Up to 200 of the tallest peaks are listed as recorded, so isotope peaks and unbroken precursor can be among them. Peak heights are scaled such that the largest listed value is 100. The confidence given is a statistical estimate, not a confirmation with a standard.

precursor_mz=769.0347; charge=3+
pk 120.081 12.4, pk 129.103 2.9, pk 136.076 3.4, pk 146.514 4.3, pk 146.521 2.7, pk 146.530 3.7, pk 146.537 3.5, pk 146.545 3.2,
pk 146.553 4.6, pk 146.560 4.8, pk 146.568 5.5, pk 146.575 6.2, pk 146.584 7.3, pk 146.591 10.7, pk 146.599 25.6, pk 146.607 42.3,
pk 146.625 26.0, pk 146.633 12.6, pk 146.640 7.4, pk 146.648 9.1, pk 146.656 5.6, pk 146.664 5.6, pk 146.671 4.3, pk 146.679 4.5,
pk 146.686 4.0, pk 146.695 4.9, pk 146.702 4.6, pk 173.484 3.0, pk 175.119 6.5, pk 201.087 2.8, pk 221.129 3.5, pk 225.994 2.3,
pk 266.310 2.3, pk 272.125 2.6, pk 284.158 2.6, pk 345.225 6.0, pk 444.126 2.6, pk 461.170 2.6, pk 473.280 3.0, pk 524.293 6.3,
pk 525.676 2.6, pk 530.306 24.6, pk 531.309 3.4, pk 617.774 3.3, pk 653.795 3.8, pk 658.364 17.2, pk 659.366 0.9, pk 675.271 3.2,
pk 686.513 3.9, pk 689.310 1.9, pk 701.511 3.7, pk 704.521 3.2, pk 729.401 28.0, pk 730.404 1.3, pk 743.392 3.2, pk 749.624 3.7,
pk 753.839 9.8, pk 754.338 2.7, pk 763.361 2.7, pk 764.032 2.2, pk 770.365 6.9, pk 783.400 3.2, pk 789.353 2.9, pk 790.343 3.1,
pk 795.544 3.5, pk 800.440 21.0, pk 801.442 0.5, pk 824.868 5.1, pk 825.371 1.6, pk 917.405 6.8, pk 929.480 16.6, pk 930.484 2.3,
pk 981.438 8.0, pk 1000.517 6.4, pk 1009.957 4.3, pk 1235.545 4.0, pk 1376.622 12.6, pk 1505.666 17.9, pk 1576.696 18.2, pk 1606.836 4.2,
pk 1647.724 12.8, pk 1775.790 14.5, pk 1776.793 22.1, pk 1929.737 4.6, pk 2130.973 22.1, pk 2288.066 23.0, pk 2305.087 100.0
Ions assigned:
120.08: Imm-F
175.12: y1
221.13: a2
272.13: internal EAA
345.23: y3
473.28: y4
530.31: y5
531.31: y5 13C
617.77: b10++
658.36: y6
659.37: y6 13C
729.40: y7
730.40: y7 13C
763.36: p-NH3+++
800.44: y8
801.44: y8 13C
929.48: y9
930.48: y9 13C
1000.52: y10
1376.62: b12
1505.67: b13
1576.70: b14
1647.72: b15
1775.79: b16
1776.79: b16 13C
2130.97: b20
2305.09: p
Shortlist: {"FTFDSHQLEEAAEAAQGQGLR": 0.99}
Chemical formula: C99H149N29O35 | Precursor mass error: +2.2 ppm | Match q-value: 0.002 | Measured neutral mass: 2304.082 Da | Residues whose order the peaks leave open: F1-E10, G19-L20

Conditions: The sample was prepared from Homo sapiens. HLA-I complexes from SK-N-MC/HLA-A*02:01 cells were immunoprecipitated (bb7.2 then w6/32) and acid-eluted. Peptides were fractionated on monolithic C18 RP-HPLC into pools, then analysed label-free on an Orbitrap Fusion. Sample conditions: run type: fraction series; strain: SK-N-MC expressing HLA-A*02:01; material: cells; health: Ewing sarcoma; treatment: untreated; extract: HLA class I peptides (bb7.2 immunoprecipitation); fraction: 8. No digest: the peptides were measured without adding a protease. Measurements were performed with Orbitrap Fusion as the instrument.